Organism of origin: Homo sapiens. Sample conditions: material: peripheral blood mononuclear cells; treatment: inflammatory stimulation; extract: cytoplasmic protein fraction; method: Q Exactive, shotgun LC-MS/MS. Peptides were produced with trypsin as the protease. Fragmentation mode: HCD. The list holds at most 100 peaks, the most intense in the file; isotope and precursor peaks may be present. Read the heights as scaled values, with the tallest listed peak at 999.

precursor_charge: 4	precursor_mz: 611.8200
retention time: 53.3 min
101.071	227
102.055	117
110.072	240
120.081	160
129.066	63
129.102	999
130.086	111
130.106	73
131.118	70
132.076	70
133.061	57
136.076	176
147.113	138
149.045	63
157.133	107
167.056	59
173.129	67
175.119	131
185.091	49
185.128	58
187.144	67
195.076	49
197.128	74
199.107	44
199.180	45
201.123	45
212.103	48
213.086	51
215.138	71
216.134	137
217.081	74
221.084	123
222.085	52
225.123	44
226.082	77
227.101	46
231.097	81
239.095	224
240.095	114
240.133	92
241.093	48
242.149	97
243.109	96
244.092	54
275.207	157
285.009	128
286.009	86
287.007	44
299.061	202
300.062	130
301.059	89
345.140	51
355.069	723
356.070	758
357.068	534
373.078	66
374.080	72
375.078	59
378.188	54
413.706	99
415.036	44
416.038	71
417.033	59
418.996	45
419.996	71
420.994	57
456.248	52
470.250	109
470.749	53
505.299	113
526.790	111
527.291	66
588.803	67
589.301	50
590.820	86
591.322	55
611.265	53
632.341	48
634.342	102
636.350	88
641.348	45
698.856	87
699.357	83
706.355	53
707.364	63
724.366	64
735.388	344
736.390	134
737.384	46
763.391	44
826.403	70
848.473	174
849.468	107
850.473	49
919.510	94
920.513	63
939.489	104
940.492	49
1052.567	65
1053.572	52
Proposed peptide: SKESVSHAILQTDQ(deam)ALTETEKK (50%) or SKESVSHAILQTDQALTETEKK as its M+1 isotope (50%)
Protein's organism: Homo sapiens | Measured neutral mass: 2443.251 Da
Peak annotations, assuming the first:
147.113  y1 +K
275.207  y2 +K
505.299  y4 +TE
634.342  y5 +E
735.388  y6 +T
848.473  y7 +L
919.510  y8 +A
216.134  b2 +SK
378.188  b7++
826.403  b8 +A
413.706  b8++
939.489  b9 +I
470.250  b9++
1052.567  b10 +L
526.790  b10++
590.820  b11++ +Q
641.348  b12++ +T
698.856  b13++ +D
129.102  y1-H2O
130.086  y1-NH3
199.107  b2-NH3
632.341  b12-H2O++
345.140  int. QTD
101.071  Q immonium
102.055  E immonium
110.072  H immonium
130.106  y1-H2O isotope
470.749  b9++ isotope
527.291  b10++ isotope
591.322  b11++ isotope
699.357  b13++ isotope
736.390  y6 isotope
920.513  y8 isotope
940.492  b9 isotope
1053.572  b10 isotope